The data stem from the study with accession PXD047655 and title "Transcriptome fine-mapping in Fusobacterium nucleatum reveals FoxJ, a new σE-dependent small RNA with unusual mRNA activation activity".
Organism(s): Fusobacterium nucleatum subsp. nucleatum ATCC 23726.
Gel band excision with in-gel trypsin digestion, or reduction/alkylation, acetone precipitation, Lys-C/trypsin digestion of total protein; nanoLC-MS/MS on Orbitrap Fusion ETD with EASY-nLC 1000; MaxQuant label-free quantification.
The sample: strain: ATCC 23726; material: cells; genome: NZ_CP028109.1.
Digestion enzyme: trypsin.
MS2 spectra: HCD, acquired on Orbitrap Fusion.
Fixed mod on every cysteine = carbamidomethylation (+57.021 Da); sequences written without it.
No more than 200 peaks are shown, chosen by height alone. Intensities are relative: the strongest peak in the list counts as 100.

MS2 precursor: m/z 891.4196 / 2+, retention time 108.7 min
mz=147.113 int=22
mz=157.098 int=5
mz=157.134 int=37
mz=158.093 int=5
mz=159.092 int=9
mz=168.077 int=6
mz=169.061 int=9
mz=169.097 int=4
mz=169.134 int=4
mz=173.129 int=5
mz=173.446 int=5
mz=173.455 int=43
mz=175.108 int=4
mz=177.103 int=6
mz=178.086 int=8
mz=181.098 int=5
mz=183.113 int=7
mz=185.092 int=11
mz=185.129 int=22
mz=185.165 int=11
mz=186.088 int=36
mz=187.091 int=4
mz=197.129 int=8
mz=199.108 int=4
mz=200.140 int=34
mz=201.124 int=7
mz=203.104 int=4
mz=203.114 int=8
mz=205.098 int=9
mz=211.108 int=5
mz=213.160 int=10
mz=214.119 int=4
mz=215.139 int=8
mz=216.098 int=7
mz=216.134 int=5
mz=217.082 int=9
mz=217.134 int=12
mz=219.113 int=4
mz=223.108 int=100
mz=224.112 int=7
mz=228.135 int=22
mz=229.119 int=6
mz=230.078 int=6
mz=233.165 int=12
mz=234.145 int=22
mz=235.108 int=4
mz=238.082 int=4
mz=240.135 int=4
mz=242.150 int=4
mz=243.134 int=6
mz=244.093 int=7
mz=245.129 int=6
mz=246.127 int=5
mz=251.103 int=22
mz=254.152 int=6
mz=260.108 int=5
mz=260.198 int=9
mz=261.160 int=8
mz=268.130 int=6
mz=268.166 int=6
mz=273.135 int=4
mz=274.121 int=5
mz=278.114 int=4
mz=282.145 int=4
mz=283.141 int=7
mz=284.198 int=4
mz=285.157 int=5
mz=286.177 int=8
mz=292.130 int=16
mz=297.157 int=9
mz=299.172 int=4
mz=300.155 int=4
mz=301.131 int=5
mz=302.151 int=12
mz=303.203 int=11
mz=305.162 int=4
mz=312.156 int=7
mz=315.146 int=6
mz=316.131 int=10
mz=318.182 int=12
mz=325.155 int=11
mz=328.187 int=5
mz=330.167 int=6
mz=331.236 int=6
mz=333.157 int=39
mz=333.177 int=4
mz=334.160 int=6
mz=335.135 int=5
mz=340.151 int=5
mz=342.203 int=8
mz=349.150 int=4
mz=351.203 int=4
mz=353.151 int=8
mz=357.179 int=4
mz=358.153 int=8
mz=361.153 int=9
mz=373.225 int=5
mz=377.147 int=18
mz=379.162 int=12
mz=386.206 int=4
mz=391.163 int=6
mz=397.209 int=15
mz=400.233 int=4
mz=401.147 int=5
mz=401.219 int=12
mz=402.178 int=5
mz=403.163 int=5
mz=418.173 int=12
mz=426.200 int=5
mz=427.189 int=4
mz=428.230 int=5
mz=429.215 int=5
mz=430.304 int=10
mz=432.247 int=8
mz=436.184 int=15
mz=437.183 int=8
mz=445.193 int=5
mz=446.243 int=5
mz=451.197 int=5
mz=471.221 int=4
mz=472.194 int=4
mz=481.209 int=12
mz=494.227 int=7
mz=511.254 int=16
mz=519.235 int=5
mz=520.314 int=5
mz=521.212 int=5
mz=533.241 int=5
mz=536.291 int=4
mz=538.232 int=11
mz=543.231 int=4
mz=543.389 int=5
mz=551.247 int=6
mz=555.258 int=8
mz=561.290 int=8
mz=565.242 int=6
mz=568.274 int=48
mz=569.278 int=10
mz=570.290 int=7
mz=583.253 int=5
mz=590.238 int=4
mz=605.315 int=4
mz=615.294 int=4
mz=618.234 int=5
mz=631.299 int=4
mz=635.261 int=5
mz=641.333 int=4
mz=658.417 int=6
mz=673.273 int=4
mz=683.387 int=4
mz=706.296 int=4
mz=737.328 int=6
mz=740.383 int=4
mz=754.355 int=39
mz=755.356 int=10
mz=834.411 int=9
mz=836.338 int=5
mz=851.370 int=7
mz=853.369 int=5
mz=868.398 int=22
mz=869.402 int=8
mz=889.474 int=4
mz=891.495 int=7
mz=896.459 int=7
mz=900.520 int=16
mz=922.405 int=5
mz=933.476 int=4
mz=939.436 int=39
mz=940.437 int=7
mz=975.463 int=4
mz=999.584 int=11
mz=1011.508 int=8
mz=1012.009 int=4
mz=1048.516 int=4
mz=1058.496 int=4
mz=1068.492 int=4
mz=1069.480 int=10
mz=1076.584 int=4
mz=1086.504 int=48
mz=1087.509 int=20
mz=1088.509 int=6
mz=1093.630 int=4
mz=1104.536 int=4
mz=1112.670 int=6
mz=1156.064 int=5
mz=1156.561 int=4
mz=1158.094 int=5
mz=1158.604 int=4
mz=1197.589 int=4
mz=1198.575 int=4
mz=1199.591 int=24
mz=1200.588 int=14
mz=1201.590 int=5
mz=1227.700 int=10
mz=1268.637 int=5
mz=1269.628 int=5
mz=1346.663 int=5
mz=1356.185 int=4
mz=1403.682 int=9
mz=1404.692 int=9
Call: SYQGFIFANWGNYSK (confidence 99%)
Mods: none
Theoretical neutral mass: 1780.8209 Da
Precursor error: +2.1 ppm
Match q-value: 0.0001
Organism: Fusobacterium nucleatum
Interpreted peaks: 147.113 is y1 | 159.092 is imm W | 216.134 is y2-H2O | 223.108 is a2 | 224.112 is a2 13C | 234.145 is y2 | 251.103 is b2 | 318.182 is GFI internal | 333.157 is QGF internal | 334.160 is QGF internal 13C | 335.135 is GNY internal | 349.150 is YQG internal | 358.153 is NWG internal | 361.153 is b3-H2O | 379.162 is b3 | 397.209 is y3 | 418.173 is b4-H2O | 436.184 is b4 | 437.183 is b4 13C | 446.243 is QGFI internal | 472.194 is NWGN internal | 494.227 is y4-NH3 | 511.254 is y4 | 519.235 is FANW internal | 521.212 is WGNY internal | 551.247 is y5-NH3 | 555.258 is a5 | 565.242 is b5-H2O | 568.274 is y5 | 569.278 is y5 13C | 583.253 is b5 | 737.328 is y6-NH3 | 754.355 is y6 | 755.356 is y6 13C | 851.370 is y7-NH3 | 868.398 is y7 | 869.402 is y7 13C | 922.405 is y8-NH3 | 939.436 is y8 | 940.437 is y8 13C | 1068.492 is y9-H2O | 1069.480 is y9-NH3 | 1086.504 is y9 | 1087.509 is y9 13C | 1088.509 is y9 13C2 | 1199.591 is y10 | 1200.588 is y10 13C | 1201.590 is y10 13C2 | 1346.663 is y11 | 1403.682 is y12 | 1404.692 is y12 13C